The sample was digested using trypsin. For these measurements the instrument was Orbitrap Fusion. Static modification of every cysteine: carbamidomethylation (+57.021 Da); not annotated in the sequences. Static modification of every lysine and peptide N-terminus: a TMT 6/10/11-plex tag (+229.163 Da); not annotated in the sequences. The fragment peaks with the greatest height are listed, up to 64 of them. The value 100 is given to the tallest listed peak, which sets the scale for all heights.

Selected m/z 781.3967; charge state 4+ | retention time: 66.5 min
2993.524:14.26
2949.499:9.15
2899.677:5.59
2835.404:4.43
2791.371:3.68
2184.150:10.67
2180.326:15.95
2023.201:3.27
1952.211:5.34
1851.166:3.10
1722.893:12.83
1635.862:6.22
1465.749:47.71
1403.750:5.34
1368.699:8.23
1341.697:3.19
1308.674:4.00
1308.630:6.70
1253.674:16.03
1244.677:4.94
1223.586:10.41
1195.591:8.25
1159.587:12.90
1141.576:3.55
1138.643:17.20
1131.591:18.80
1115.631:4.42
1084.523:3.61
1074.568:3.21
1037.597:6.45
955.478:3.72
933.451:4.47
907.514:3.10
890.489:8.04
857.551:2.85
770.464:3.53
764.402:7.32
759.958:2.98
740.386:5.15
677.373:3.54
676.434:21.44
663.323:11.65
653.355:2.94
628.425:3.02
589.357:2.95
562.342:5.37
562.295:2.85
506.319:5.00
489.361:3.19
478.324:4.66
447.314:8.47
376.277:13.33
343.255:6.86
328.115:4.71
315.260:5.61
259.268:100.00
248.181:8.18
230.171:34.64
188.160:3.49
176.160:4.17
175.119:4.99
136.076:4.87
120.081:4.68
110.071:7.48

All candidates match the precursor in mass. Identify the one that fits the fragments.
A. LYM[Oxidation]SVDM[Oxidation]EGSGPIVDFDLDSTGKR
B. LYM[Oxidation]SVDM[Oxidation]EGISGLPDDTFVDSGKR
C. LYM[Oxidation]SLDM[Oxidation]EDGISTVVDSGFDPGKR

LYM[Oxidation]SVDM[Oxidation]EGISGLPDDTFVDSGKR, choice B. Matched b and y ions stand at 5 for A, 13 for B and 5 for C.

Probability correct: 90%
Peaks accounted for:
175.119: y(1) +R
676.434: y(4) +SGK
1037.597: y(7) +FVD
1138.643: y(8) +T
1253.674: y(9) +D
1368.699: y(10) +D
1465.749: y(11) +P
1635.862: y(13) +GL
1722.893: y(14) +S
343.255: b(1) +L
506.319: b(2) +Y
653.355: b(3) +M[Oxidation]
740.386: b(4) +S
589.357: b(3)-CH4SO
890.489: b(6)-CH4SO
1223.586: b(9)-CH4SO
315.260: a(1)
478.324: a(2)
328.115: int. PDD
120.081: immonium F
136.076: immonium Y
230.171: tag ion